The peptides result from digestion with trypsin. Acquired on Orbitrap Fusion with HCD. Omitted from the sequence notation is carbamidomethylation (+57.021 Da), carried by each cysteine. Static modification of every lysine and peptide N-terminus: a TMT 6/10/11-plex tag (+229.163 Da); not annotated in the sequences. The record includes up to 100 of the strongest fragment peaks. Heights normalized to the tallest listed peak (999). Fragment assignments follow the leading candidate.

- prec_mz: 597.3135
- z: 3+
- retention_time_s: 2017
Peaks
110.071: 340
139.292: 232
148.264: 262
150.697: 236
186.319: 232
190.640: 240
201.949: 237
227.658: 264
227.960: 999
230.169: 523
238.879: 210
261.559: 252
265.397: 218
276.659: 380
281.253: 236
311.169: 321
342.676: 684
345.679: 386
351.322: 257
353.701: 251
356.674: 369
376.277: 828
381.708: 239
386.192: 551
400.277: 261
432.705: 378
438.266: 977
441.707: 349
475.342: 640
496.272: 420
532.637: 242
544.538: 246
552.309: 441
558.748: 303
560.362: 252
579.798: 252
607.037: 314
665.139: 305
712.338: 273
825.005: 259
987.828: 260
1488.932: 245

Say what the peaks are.
y1 +K (376.277), y2 +V (475.342), b2 +AH (438.266), b3 +N (552.309), b3^2+ (276.659), b4 +C (712.338), b4^2+ (356.674), b8^2+ (558.748), b6-18^2+ (441.707), imm(H) (110.071), tag ion (230.169)

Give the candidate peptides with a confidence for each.
AHNCSTTDAQVK [firm, 99%]

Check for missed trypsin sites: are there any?
None.

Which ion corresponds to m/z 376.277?
Peak m/z 376.277 -> y1: the last residue (K), charge 1+.

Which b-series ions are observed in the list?
b2, b3, b4 and b8.